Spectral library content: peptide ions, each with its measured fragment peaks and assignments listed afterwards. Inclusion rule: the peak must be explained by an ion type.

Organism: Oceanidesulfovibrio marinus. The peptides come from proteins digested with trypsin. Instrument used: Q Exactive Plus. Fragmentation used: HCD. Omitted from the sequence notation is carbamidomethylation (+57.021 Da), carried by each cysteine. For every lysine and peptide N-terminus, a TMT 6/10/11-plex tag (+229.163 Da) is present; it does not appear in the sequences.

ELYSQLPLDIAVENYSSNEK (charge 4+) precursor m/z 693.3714
1) [101.071,13] = imm. Q
2) [136.076,94] = imm. Y
3) [230.170,64] = tag ion
4) [300.154,13] = internal-DIA
5) [326.170,91] = internal-PLD
6) [376.275,100] = y1
7) [439.255,19] = internal-LPLD
8) [472.296,30] = b2
9) [505.318,29] = y2
10) [510.292,27] = internal-PLDIA
11) [609.361,15] = internal-PLDIAV
12) [619.355,23] = y3
13) [635.360,42] = b3
14) [704.382,13] = b4-H2O
15) [706.393,36] = y4
16) [722.391,14] = b4
17) [793.426,46] = y5
18) [822.455,11] = a5
19) [832.439,16] = b5-H2O
20) [850.450,96] = b5
21) [956.489,11] = y6
22) [963.534,64] = b6
23) [1199.575,12] = y8
Estimated confidence: 99%

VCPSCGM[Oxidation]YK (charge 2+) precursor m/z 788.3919
1) [230.170,15] = tag ion
2) [301.243,7] = a1
3) [329.238,13] = b1
4) [376.275,4] = y1
5) [461.274,2] = a2
6) [489.269,11] = b2
7) [539.337,3] = y2
8) [756.391,100] = prec-CH4SO²⁺
9) [779.385,1] = prec-H2O²⁺
10) [1023.514,5] = y7-CH4SO
11) [1087.514,3] = y7
12) [1183.544,5] = y8-CH4SO
13) [1247.542,2] = y8
Estimated confidence: 99%

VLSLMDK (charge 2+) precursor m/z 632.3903
1) [104.053,6] = imm. M
2) [230.170,100] = tag ion
3) [301.243,13] = a1
4) [329.238,25] = b1
5) [376.275,53] = y1
6) [442.322,13] = b2
7) [473.291,5] = y2-H2O
8) [529.355,6] = b3
9) [622.342,9] = y3
10) [735.428,5] = y4
11) [822.459,10] = y5
12) [888.505,12] = b6
13) [935.544,12] = y6
Estimated confidence: 99%

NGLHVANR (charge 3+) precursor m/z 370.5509
1) [110.072,100] = imm. H
2) [112.087,3] = imm. R-NH3
3) [158.092,3] = y1-NH3
4) [175.119,20] = y1
5) [230.170,10] = tag ion
6) [272.134,5] = y2-NH3
7) [289.162,3] = y2
8) [298.666,10] = y5²⁺
9) [326.192,16] = b4²⁺
10) [343.172,3] = y3-NH3
11) [344.213,4] = b1
12) [360.198,30] = y3
13) [401.234,27] = b2
14) [442.240,3] = y4-NH3
15) [459.267,35] = y4
16) [486.323,14] = a3
17) [514.318,41] = b3
18) [596.326,6] = y5
19) [651.377,3] = b4
Estimated confidence: 99%